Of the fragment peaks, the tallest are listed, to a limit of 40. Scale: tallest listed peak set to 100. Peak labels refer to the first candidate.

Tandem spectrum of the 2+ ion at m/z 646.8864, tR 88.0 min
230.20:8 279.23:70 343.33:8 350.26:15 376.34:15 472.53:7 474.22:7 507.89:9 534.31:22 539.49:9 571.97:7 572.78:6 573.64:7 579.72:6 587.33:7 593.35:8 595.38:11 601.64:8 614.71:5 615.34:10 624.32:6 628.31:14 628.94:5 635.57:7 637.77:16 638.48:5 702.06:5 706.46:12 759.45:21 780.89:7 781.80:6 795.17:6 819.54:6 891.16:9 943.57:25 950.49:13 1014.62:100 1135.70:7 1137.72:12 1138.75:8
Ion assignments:
| m/z | ion |
|---|---|
| 376.34 | y1+ |
| 534.31 | y3+ |
| 706.46 | y5+ |
| 819.54 | y6+ |
| 950.49 | y7+ |
| 343.33 | b1+ |
| 474.22 | b2+ |
| 587.33 | b3+ |
| 759.45 | b5+ |
| 637.77 | parent-H2O++ |
Sequence: [TMT6plex]-IMLGDSAK[TMT6plex] - 0.99
Mods: a TMT 6/10/11-plex tag on the N-terminus and a TMT 6/10/11-plex tag on K8 | Chemical formula: C51[13C]8H103N11[15N]2O16S | Share of listed intensity explained: 24% | Species: Paratrimastix pyriformis | Precursor neutral mass: 1291.758 Da | Stretches of unproven order: G4-D5, S6-A7

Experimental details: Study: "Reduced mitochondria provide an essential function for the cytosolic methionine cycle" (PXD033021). organism=Paratrimastix pyriformis. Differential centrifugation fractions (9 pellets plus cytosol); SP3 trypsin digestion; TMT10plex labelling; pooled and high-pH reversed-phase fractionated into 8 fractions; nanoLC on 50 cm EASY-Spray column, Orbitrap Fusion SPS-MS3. Recorded for this sample: material: cells; tmt channels: differential centrifugation subcellular fractions (LOPIT). The proteins were cleaved with trypsin. How were the spectra acquired? On Orbitrap Fusion, using CID. MS2 resolution: low (0.5 m/z tolerance).